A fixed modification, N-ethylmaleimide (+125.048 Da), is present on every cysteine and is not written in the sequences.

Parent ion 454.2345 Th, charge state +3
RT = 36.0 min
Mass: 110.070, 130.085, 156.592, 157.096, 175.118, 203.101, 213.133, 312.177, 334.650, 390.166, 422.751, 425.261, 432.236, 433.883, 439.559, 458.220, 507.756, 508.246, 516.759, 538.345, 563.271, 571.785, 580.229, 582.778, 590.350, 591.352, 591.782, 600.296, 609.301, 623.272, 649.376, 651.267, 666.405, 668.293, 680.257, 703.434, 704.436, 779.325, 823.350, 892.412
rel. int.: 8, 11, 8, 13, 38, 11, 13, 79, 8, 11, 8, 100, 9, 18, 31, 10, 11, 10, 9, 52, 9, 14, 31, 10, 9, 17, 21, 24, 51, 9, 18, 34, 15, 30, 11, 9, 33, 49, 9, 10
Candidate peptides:
  VGQVTDAQIIHR plus an aluminium ion in place of three protons (+23.958 Da), site not determined, probability 0.90
Neutral mass: 1359.682 Da
Matched peaks: imm(H) at 110.070; y2²⁺ at 156.592; b2 at 157.096; y1 at 175.118; y3²⁺ at 213.133; y2 at 312.177; y3 at 425.261; y4 at 538.345; y5-NH3 at 649.376; y5 at 666.405; b8 at 823.350

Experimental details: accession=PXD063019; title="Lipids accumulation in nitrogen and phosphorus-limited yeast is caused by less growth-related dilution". The study's record names Yarrowia lipolytica and Rhodotorula toruloides. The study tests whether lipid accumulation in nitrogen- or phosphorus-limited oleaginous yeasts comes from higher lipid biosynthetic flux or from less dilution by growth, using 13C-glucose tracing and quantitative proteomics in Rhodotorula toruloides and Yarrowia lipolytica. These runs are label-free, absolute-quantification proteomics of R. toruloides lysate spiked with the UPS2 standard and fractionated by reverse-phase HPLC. Experimental condition: strain: IFO0880; material: cells; method: label-free data-dependent acquisition, Orbitrap Fusion Lumos. Enzyme: trypsin. Ions fragmented via HCD.